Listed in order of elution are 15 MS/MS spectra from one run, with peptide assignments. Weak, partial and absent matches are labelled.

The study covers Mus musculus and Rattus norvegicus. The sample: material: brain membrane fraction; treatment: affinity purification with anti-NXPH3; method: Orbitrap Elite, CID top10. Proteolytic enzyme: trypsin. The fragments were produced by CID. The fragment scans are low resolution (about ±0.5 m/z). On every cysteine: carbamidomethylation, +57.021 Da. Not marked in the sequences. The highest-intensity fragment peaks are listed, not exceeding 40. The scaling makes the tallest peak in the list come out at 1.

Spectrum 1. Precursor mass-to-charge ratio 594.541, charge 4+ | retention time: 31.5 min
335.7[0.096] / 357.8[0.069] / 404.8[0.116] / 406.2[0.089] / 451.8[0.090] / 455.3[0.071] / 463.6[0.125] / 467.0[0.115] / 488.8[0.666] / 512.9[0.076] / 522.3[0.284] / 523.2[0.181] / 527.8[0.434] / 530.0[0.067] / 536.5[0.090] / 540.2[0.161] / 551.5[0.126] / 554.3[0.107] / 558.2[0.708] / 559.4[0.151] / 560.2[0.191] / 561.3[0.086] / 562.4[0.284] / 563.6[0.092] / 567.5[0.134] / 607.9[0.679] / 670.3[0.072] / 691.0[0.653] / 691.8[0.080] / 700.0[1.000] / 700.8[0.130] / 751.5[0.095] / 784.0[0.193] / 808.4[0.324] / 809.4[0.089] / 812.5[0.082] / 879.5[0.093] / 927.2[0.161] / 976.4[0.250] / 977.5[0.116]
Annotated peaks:
y(4): 522.3
y(8): 808.4
y(8)^2: 404.8
y(9) +A: 879.5
y(10) +P: 976.4
y(10)^2: 488.8
b(5): 670.3
b(5)^2: 335.7
b(9)^2: 527.8
b(10)^2 +C: 607.9
b(12)^2 +PS: 700.0
b(14)^2 +PA: 784.0
b(15)^2 +G: 812.5
b(18)^2 +GGD: 927.2
b(12)-H2O^2: 691.0
y(7) or y(15)-H2O^2: 751.5
y(8) iso1: 809.4
y(10) iso1: 977.5
Call: RRLEDQGAQCPSPAGGGDPLHR selected as M+1 (fairly high)
Theoretical neutral mass: 2373.1356 Da
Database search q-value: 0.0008
Species: Mus musculus
Order taken from the database: R1-D5, Q6-Q9, P11-S12, G16-D18, P19-R22

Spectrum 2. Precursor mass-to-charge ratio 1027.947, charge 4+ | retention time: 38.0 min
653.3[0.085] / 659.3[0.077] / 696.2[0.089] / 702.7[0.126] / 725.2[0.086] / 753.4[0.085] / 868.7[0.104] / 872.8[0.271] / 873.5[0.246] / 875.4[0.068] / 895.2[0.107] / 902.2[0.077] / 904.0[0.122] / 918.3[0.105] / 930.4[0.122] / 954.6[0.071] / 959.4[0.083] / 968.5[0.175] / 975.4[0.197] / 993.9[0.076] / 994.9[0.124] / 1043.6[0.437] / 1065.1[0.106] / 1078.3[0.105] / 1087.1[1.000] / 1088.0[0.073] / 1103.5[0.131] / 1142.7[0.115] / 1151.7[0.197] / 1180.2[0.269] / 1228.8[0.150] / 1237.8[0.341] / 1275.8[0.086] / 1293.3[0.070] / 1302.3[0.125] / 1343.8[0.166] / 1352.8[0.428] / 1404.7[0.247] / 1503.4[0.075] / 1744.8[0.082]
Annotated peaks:
y(8): 975.4
y(16): 1744.8
y(16)^2: 872.8
y(17)^2 +D: 930.4
y(18)^2 +E: 994.9
y(19)^2 +P: 1043.6
y(19)^3: 696.2
y(20)^2 +S: 1087.1
y(20)^3: 725.2
y(21)^2 +E: 1151.7
y(22)^2 +G: 1180.2
y(23)^2 +D: 1237.8
y(24)^2 +E: 1302.3
y(24)^3: 868.7
y(25)^2 +T: 1352.8
y(25)^3: 902.2
y(28)^2 +SDV: 1503.4
y(21)-H2O^2: 1142.7
y(23)-H2O^2: 1228.8
y(24)-H2O^2: 1293.3
y(25)-H2O^2: 1343.8
b(6)-H2O: 659.3
b(9)-NH3: 959.4
Call: HQPGQESTQ(-17.03)QSDVTEDGESPEDPSGTEGQLSEEEKPEK (very low); or HQPGQESTQQ(-17.03)SDVTEDGESPEDPSGTEGQLSEEEKPEK (very low); or HQ(-17.03)PGQESTQQSDVTEDGESPEDPSGTEGQLSEEEKPEK (very low); or HQPGQ(-17.03)ESTQQSDVTEDGESPEDPSGTEGQLSEEEKPEK (very low)

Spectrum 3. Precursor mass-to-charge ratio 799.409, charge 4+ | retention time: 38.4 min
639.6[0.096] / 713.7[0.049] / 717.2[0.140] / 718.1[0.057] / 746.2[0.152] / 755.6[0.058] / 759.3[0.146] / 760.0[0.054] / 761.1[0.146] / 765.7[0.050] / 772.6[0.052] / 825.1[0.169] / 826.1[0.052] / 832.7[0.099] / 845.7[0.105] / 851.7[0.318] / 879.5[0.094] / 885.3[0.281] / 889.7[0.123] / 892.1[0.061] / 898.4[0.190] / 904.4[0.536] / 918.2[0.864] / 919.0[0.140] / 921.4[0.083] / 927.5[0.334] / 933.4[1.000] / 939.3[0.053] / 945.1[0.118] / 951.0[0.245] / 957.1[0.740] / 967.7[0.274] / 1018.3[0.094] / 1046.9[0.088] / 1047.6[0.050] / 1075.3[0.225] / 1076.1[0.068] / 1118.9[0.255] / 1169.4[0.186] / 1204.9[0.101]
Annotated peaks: no ion series assigned
Call: no confident match

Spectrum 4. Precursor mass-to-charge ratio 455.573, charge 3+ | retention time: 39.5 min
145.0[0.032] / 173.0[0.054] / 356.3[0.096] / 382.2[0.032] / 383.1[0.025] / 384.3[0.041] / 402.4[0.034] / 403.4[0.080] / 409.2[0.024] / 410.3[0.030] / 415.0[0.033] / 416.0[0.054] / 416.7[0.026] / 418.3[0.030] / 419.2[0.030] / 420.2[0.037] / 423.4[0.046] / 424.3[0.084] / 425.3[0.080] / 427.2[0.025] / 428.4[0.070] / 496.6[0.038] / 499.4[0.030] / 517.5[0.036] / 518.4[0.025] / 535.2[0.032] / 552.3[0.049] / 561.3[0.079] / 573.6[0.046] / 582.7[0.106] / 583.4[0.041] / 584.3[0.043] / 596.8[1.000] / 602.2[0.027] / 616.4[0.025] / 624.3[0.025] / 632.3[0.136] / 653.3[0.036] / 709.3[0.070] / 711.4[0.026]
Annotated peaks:
y(4): 517.5
y(5) +V: 616.4
y(6)^2 +F: 382.2
y(9)^2 +END: 561.3
y(10)^2 +A: 596.8
y(11)^2 +A: 632.3
b(2) +TA: 173.0
b(6): 602.2
a(2): 145.0
Call: TAAENDFVT(+27.99)LKK (medium); or TAAENDFVTLK(+27.99)K (very low)
Species: Homo sapiens

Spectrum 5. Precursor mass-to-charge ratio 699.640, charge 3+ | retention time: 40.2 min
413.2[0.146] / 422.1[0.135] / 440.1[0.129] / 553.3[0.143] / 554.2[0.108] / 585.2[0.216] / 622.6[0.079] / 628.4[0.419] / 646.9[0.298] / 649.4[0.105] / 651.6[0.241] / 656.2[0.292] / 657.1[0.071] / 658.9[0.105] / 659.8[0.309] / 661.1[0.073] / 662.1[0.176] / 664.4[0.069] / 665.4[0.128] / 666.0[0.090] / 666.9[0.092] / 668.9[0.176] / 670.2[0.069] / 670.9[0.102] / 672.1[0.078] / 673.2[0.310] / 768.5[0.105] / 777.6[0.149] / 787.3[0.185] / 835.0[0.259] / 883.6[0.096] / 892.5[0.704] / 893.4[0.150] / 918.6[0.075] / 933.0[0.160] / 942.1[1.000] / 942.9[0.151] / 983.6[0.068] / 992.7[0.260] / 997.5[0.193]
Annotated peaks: no ion series assigned
Call: no confident match

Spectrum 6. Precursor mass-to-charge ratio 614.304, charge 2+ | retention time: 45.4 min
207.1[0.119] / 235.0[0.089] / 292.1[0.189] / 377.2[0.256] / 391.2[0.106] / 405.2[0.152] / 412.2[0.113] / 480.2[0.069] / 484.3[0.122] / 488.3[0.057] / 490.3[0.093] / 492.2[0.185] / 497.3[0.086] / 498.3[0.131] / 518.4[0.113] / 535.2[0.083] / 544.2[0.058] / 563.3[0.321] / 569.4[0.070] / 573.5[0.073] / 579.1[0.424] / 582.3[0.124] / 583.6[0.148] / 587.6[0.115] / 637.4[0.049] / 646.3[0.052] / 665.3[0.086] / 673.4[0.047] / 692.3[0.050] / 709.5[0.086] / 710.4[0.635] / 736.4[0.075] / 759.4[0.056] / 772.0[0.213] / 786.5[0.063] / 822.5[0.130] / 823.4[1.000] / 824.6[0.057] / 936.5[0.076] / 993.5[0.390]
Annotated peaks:
y(3) +TS(+27.99)R: 391.2
y(4) +T: 492.2
y(5) +A: 563.3
y(6) +M(+15.99): 710.4
y(7) +L: 823.4
y(7)^2: 412.2
y(8) +I: 936.5
y(9) +G: 993.5
y(9)^2: 497.3
y(10)^2 +Y: 579.1
b(2) +AY: 235.0
b(3) +G: 292.1
b(4) +I: 405.2
b(5) +L: 518.4
b(6) +M(+15.99): 665.3
b(7) +A: 736.4
y(6)-H2O: 692.3
y(9)-H2O^2: 488.3
a(2): 207.1
a(4): 377.2
a(5): 490.3
a(6): 637.4
y(7) iso1: 824.6
Call: AYGILM(+15.99)ATTS(+27.99)R (low); or AYGILM(+15.99)ATT(+27.99)SR (very low)

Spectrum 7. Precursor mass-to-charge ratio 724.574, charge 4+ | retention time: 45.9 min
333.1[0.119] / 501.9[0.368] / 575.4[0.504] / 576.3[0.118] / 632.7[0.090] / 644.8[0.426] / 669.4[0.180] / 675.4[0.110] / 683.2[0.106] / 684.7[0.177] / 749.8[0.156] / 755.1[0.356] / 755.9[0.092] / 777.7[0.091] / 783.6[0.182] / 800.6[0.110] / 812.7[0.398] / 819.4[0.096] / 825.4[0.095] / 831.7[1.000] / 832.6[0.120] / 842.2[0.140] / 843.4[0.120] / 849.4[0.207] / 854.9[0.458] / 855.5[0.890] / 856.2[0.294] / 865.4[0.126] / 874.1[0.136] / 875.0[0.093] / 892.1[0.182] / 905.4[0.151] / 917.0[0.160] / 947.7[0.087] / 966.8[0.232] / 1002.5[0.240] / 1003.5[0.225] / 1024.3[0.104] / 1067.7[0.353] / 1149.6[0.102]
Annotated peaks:
y(6): 675.4
y(8) +DD: 905.4
y(9) +P: 1002.5
y(9)^2: 501.9
y(10) +F: 1149.6
y(10)^2: 575.4
y(13)^2 +PFD: 755.1
y(14)^2 +Q(+0.98): 819.4
y(15)^2 +A: 854.9
y(17)^2 +SH: 966.8
y(18)^2 +N: 1024.3
y(18)^3: 683.2
y(19)^2 +S: 1067.7
y(20)^3 +I: 749.8
y(21)^3 +T: 783.6
y(22)^3 +S: 812.7
y(23)^3 +G: 831.7
b(3) +M(+15.99)GQ: 333.1
b(9): 849.4
b(17)^2: 874.1
b(18)^2 +F: 947.7
Call: M(+15.99)GQAGSTISNSHAQ(+0.98)PFDFPDDSQNAKK (medium); or M(+15.99)GQAGSTISN(+0.98)SHAQPFDFPDDSQNAKK (very low)
Species: Mus musculus

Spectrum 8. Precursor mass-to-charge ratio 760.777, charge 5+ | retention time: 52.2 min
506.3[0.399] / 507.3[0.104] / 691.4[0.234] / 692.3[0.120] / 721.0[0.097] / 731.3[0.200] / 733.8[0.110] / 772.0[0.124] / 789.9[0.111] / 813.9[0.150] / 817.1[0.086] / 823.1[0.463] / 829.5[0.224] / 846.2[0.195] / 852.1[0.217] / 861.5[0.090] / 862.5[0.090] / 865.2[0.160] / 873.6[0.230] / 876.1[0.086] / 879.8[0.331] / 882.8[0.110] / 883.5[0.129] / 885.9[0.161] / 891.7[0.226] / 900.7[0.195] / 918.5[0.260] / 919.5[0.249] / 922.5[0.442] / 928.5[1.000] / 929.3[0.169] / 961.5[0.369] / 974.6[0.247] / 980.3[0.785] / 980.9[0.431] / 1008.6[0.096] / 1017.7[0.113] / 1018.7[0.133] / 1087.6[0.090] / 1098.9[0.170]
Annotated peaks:
y(4): 506.3
y(6) +GQ: 691.4
y(8) +LG: 861.5
y(9) +G: 918.5
y(10) +V: 1017.7
b(12)^2: 772.0
b(13)^2 +D: 829.5
b(14)^2 +A: 865.2
b(22)^3: 823.1
b(25)^3 +STQ: 928.5
b(26)^3 +V: 961.5
b(27)^3 +G: 980.3
y(4) iso1: 507.3
y(6) iso1: 692.3
Call: LVREELERWESDDAASQTGHGVSTQVGLGGQPHPR selected as M+1 (fairly high)
Theoretical neutral mass: 3797.8470 Da
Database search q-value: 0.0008
Species: Mus musculus
Order taken from the database: L1-D12, A15-V22, S23-Q25, L28-G29, G30-Q31, P32-R35

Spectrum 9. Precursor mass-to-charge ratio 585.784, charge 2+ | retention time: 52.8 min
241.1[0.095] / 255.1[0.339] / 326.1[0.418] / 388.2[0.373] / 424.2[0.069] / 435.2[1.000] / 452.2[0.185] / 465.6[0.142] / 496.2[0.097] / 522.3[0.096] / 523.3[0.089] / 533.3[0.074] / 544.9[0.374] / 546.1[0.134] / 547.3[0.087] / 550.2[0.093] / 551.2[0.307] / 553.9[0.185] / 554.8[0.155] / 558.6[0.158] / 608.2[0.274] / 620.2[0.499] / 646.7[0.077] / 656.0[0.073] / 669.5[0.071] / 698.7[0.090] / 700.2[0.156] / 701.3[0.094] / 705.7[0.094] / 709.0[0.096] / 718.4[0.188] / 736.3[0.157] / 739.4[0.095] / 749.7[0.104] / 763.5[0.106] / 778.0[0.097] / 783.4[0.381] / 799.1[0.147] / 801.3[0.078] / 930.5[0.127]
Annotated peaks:
y(3) +PYR: 435.2
y(5) +GQ: 620.2
y(6) +Y: 783.4
y(7) +M(+15.99): 930.5
y(7)^2: 465.6
y(8)^2 +L: 522.3
b(2) +(+27.99)-VL: 241.1
b(3) +M(+15.99): 388.2
b(4) +Y: 551.2
b(5) +G: 608.2
b(6) +Q: 736.3
b(4)-H2O: 533.3
b(6)-H2O: 718.4
Call: (+27.99)-VLM(+15.99)YGQPYR (fairly high)
Theoretical neutral mass: 1169.5539 Da
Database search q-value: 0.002
Order taken from the database: P7-R9

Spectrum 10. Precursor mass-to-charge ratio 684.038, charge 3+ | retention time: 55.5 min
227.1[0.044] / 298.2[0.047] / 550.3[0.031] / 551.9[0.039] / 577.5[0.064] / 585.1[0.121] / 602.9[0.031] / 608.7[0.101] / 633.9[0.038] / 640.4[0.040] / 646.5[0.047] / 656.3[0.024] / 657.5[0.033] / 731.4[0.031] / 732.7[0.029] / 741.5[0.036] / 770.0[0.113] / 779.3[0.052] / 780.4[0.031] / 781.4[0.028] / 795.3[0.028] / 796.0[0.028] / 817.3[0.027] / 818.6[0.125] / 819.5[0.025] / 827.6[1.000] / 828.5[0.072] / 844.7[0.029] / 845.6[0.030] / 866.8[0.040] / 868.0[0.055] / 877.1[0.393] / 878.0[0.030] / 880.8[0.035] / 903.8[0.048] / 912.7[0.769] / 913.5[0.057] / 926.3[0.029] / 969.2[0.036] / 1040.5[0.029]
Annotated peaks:
y(7): 779.3
y(9) +NM(+15.99): 1040.5
y(10)^2 +I: 577.5
y(11)^2 +I: 633.9
y(13)^2 +QS: 741.5
y(14)^2 +G: 770.0
y(15)^2 +N(+0.98): 827.6
y(16)^2 +V: 877.1
y(16)^3: 585.1
y(17)^2 +A: 912.7
y(17)^3: 608.7
y(18)^2 +L: 969.2
b(2) +IL: 227.1
b(3) +A: 298.2
y(15)-H2O^2: 818.6
y(7) iso1: 780.4
Call: ILAVN(+0.98)GQSIINM(+15.99)PHADIVK (fairly high)
Theoretical neutral mass: 2049.0929 Da
Order taken from the database: Q7-S8, N11-M12, P13-K19

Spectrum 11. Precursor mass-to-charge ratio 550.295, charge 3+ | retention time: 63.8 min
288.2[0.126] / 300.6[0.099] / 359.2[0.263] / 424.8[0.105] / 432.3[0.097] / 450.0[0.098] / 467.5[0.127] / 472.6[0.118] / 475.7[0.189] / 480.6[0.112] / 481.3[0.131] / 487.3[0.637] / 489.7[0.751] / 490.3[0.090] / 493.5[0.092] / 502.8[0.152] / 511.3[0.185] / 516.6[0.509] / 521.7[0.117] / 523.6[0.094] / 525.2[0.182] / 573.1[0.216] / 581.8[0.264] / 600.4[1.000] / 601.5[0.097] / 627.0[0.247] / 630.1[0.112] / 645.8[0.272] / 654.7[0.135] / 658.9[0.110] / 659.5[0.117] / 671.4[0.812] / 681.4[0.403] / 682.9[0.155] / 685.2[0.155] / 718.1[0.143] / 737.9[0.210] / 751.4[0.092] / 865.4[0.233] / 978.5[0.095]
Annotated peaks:
y(2) +LR: 288.2
y(3) +A: 359.2
y(4) +Q: 487.3
y(5) +L: 600.4
y(6) +A: 671.4
y(8)^2 +NL: 450.0
b(7): 751.4
b(8) +N: 865.4
b(9) +L: 978.5
b(9)^2: 489.7
b(10)^2 +A: 525.2
b(11)^2 +L: 581.8
b(12)^2 +Q: 645.8
b(13)^2 +A: 681.4
b(14)^2 +L: 737.9
y(5) iso1: 601.5
Call: AHDQN(+0.98)LANLALQALR (medium); or AHDQ(+0.98)NLANLALQALR (very low); or AHDQNLAN(+0.98)LALQALR (very low)

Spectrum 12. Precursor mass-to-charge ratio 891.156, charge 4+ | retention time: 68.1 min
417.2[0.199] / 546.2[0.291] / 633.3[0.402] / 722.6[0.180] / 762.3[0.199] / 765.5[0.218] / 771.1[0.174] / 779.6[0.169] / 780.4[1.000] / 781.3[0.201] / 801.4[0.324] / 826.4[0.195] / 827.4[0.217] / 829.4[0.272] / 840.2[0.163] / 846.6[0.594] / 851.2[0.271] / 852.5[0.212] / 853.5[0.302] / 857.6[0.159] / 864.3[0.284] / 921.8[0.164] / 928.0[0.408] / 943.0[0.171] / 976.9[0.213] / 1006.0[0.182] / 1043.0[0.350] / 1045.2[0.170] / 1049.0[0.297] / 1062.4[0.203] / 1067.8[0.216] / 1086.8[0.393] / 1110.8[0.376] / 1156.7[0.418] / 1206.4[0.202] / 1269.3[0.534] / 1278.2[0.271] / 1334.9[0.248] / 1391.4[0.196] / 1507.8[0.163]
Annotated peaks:
y(5): 417.2
y(6) +E: 546.2
y(7) +S: 633.3
y(8) +F: 780.4
b(20)^2: 1156.7
b(21)^2 +V: 1206.4
b(23)^2 +GS: 1278.2
b(23)^3: 852.5
b(24)^2 +L: 1334.9
b(25)^2 +L: 1391.4
b(25)^3: 928.0
b(26)^3 +F: 976.9
b(27)^3 +S: 1006.0
b(30)^3 +EGG: 1086.8
b(31)^3 +A: 1110.8
y(8)-H2O: 762.3
b(23)-H2O^2: 1269.3
y(8) iso1: 781.3
Call: FCSEEEHPM(+15.99)EGPAHLTLNSEVGSLLFSEGGAGR selected as M+1 (medium); or FCSEEEHPM(+15.99)EGPAHLTLN(+0.98)SEVGSLLFSEGGAGR (very low)

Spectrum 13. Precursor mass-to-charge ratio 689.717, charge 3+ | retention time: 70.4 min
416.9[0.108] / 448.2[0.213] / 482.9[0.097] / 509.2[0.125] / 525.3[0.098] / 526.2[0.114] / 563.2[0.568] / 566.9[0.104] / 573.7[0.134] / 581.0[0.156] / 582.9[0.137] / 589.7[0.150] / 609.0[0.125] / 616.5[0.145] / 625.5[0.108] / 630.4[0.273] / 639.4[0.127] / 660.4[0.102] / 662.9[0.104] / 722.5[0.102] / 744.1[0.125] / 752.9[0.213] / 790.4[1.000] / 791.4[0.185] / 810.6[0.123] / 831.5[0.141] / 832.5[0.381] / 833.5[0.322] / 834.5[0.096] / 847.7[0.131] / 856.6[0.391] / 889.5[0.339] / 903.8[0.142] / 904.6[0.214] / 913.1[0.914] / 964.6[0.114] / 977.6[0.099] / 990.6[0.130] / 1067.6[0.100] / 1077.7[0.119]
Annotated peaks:
y(3) +CIR: 448.2
y(4) +D: 563.2
y(6) +NL: 790.4
y(7) +V: 889.5
y(8) +T: 990.6
y(10)^2 +KL: 616.5
y(15)^2: 856.6
y(16)^2 +L: 913.1
y(17)^2 +E: 977.6
b(9): 964.6
b(9)^2: 482.9
b(10) +L: 1077.7
b(11)^2 +T: 589.7
b(12)^2 +V: 639.4
b(14)^2 +NL: 752.9
b(15)^2 +D: 810.6
b(11)-H2O^2: 581.0
b(12)-H2O^2: 630.4
y(12)^2 or b(14)-H2O^2: 744.1
y(6) iso1: 791.4
Call: LELD(-18.01)AGRVKLTVNLDCIR (medium)

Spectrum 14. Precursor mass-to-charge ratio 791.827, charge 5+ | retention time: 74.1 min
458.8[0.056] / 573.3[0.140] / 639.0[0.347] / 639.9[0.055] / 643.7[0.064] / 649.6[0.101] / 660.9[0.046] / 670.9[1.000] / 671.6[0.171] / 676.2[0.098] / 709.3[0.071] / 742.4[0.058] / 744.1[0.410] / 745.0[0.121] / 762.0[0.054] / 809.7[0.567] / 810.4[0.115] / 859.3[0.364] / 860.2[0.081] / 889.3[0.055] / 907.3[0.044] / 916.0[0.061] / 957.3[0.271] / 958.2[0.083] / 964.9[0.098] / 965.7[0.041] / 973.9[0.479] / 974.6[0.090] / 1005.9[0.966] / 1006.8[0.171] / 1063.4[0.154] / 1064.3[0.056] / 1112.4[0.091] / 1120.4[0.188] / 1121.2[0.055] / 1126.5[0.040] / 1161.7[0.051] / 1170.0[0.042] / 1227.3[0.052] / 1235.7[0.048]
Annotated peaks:
y(18)^2: 957.3
y(19)^2 +P: 1005.9
y(19)^3: 670.9
y(20)^2 +D: 1063.4
y(22)^2 +VN: 1170.0
b(13)^2: 639.0
b(15)^2 +PI: 744.1
b(16)^2 +M: 809.7
b(18)^2 +VN: 916.0
b(19)^2 +D: 973.9
b(19)^3: 649.6
b(17)^2 or y(16)^2: 859.3
y(21)^2 or b(22)^2: 1120.4
Call: N(+0.98)SKPEAGARPPAVPIMVNDPPVPALLWAQEVGHVLAGR (medium)

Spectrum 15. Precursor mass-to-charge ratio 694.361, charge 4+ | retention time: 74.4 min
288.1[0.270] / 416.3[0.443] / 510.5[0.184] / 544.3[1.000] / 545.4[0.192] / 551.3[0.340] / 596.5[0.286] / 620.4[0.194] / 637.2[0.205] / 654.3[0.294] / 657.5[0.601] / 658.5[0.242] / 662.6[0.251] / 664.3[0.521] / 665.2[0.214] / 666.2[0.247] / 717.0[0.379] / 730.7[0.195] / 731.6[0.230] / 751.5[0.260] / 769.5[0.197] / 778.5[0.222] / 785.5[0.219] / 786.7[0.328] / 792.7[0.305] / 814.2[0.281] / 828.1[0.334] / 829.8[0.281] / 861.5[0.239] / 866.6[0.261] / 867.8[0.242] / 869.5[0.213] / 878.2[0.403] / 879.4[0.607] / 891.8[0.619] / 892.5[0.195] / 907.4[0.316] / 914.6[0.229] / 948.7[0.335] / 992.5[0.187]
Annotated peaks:
y(2) +IR: 288.1
y(3) +Q: 416.3
y(4) +Q: 544.3
y(5) +L: 657.5
y(6) +Q: 785.5
y(7) +E: 914.6
y(13)^2: 792.7
y(14)^2 +A: 828.1
y(15)^2 +Q: 891.8
y(16)^2 +I: 948.7
b(4): 551.3
b(5) +L: 664.3
b(6) +S: 751.5
b(7) +Q: 879.4
b(8) +I: 992.5
b(12)^2: 717.0
b(15)^2 +S(+27.99)AL: 866.6
b(7)-H2O: 861.5
y(4) iso1: 545.4
y(5) iso1: 658.5
b(5) iso1: 665.2
Call: YCVQLSQIQAQIS(+27.99)ALEEQLQQIR (medium)